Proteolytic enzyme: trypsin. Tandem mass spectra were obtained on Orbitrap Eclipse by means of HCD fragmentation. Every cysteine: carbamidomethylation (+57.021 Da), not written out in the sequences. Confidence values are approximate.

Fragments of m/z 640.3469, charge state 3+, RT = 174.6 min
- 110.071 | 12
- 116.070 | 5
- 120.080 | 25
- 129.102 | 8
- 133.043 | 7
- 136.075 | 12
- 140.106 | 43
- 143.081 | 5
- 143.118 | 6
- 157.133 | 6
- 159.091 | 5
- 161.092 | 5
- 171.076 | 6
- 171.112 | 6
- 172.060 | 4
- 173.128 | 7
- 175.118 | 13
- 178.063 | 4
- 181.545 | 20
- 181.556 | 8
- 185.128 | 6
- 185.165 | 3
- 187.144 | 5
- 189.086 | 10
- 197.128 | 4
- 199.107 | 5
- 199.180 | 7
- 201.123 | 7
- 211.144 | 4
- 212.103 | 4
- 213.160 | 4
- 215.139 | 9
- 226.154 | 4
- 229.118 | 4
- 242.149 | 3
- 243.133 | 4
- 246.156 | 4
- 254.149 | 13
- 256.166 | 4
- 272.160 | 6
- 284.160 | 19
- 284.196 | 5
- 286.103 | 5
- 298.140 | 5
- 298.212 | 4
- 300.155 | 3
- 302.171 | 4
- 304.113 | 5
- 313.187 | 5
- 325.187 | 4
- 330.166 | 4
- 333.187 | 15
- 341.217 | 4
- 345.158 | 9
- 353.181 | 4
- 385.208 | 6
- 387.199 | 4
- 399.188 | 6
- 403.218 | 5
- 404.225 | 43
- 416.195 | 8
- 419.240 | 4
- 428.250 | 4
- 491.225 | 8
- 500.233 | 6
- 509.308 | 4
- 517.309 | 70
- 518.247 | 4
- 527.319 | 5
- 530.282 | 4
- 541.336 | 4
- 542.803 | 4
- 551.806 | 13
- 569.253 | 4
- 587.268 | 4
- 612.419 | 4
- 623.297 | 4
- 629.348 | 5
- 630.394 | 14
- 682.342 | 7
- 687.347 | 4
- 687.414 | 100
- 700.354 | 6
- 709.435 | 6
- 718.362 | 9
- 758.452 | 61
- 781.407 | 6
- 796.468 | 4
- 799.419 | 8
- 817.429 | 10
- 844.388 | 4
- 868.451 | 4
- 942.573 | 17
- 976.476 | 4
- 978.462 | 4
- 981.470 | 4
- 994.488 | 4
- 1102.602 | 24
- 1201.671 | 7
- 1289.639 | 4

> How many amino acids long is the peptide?
The peptide is 18 residues long.

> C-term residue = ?
Arginine, i.e. R.

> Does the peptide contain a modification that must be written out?
Yes, the peptide is modified: propionylation on K10.

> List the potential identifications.
STLTDSLVCK[Propionyl]AGIIASAR, probability 90%

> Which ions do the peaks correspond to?
133.04  imm(C(cam))
143.12  int GI-28
157.13  int IA-28
161.09  a(2)
171.08  b(2)-18
171.11  int GI
173.13  int SL-28
175.12  y(1)
185.13  int IA
185.17  int LV-28
187.14  int TL-28
189.09  b(2)
197.13  int TL-18
201.12  int SL
213.16  int LV
215.14  int TL
242.15  int AGI
246.16  y(2)
254.15  int IAS-18
256.17  int K[Propionyl]A
272.16  int IAS
284.16  b(3)-18
284.20  int GII
286.10  int TDS-18
298.21  int IIA
302.17  b(3)
304.11  int TDS
313.19  int K[Propionyl]AG
330.17  int LTD
333.19  y(3)
345.16  int CK[Propionyl]
385.21  b(4)-18
387.20  y(4)-17
403.22  b(4)
404.23  y(4)
416.20  int CK[Propionyl]A
500.23  b(5)-18
517.31  y(5)
518.25  b(5)
542.80  y(10)-18^2
551.81  y(10)^2
587.27  b(6)-18
630.39  y(6)
687.41  y(7)
700.35  b(7)-18
718.36  b(7)
758.45  y(8)
799.42  b(8)-18
817.43  b(8)
942.57  y(9)
1102.60  y(10)
1201.67  y(11)
1289.64  b(12)

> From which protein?
Elongation factor 2 (EEF2, P13639, Homo sapiens), residues 33 to 50.

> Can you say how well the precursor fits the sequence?
Error in ppm: -0.3 (calculated m/z 640.3471).

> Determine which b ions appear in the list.
b2, b3, b4, b5, b7, b8 and b12.

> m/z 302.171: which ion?
For m/z 302.171, the assignment is b(3): the first 3 residues (STL), charge 1+.